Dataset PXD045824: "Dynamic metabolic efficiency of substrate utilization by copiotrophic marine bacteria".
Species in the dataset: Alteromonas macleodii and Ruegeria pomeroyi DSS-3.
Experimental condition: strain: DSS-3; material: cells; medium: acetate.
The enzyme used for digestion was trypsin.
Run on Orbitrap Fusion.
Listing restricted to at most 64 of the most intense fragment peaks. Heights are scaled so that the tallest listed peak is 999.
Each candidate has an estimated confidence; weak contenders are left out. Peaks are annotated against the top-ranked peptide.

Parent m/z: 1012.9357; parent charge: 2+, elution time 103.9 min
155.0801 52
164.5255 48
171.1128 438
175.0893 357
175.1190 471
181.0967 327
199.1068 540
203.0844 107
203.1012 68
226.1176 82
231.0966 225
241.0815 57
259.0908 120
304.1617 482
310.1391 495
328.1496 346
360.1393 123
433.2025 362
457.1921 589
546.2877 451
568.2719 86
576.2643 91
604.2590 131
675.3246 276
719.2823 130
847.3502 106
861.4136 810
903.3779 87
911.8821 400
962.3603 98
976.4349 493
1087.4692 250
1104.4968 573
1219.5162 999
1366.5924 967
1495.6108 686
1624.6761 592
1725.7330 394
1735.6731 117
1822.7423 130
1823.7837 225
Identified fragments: 175.1190 [y1 +R], 304.1617 [y2 +E], 433.2025 [y3 +E], 546.2877 [y4 +L], 675.3246 [y5 +E], 861.4136 [y6 +W], 976.4349 [y7 +D], 1104.4968 [y8 +Q], 1219.5162 [y9 +D], 1366.5924 [y10 +F], 1495.6108 [y11 +E], 1624.6761 [y12 +E], 1725.7330 [y13 +T], 911.8821 [y14²⁺ +P], 203.0844 [b2 +AM], 1087.4692 [y8-NH3], 903.3779 [y14-NH3²⁺], 175.0893 [a2], 171.1128 [internal PT-CO], 181.0967 [internal PT-H2O], 199.1068 [internal PT], 203.1012 [internal TE-CO], 231.0966 [internal TE], 241.0815 [internal EE-H2O], 259.0908 [internal EE], 310.1391 [internal PTE-H2O], 328.1496 [internal PTE], 360.1393 [internal TEE], 457.1921 [internal PTEE], 604.2590 [internal PTEEF], 719.2823 [internal PTEEFD]
Call: AMPTEEFDQDWELEER
Reliability: 90%
Formula: C87H125N21O33S
Calculated mass: 2023.8469 Da
Precursor error: +4.9 ppm
Intensity explained: 92%
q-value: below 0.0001
Source protein: DNA translocase FtsK (SPO3416, Q5LMZ6)
Position in protein: 411-426